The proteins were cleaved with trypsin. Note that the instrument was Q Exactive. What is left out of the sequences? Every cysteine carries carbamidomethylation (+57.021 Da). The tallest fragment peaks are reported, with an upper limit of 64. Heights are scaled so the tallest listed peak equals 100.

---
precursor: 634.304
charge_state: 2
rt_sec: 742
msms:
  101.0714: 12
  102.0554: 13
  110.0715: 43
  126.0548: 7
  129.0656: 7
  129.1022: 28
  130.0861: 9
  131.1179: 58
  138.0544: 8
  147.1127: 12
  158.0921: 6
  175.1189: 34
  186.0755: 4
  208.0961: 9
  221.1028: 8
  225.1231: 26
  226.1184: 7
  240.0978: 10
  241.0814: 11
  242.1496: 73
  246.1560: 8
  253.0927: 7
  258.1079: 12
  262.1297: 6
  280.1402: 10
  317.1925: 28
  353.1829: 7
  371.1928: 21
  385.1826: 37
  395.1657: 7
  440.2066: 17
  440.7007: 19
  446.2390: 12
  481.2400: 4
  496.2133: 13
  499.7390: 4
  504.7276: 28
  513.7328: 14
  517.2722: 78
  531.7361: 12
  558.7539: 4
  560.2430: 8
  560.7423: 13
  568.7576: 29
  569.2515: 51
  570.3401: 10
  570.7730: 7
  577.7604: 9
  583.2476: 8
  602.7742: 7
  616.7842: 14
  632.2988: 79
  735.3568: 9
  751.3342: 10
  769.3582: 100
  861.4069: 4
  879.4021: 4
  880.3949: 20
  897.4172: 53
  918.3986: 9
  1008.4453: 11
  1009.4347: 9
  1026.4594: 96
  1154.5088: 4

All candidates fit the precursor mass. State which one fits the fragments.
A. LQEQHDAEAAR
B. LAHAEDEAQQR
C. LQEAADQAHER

LQEQHDAEAAR, candidate A.

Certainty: 99%
Fragment assignments: y1 = 175.1189, y2 = 246.1560, y3 = 317.1925, y4 = 446.2390, y5 = 517.2722, y6 = 632.2988, y7 = 769.3582, y7^2 = 385.1826, y8 = 897.4172, y9 = 1026.4594, y9^2 = 513.7328, y10 = 1154.5088, y10^2 = 577.7604, b2 = 242.1496, b3 = 371.1928, b6 = 751.3342, y1-NH3 = 158.0921, y8-H2O = 879.4021, y8-NH3 = 880.3949, y8-H2O^2 = 440.2066, y8-NH3^2 = 440.7007, y9-H2O = 1008.4453, y9-NH3 = 1009.4347, y9-H2O^2 = 504.7276, y10-H2O^2 = 568.7576, y10-NH3^2 = 569.2515, b2-NH3 = 225.1231, b3-H2O = 353.1829, b4-H2O = 481.2400, internal QE-H2O = 240.0978, internal HD = 253.0927, internal QE = 258.1079, internal EQH = 395.1657, imm(Q) = 101.0714, imm(E) = 102.0554, imm(H) = 110.0715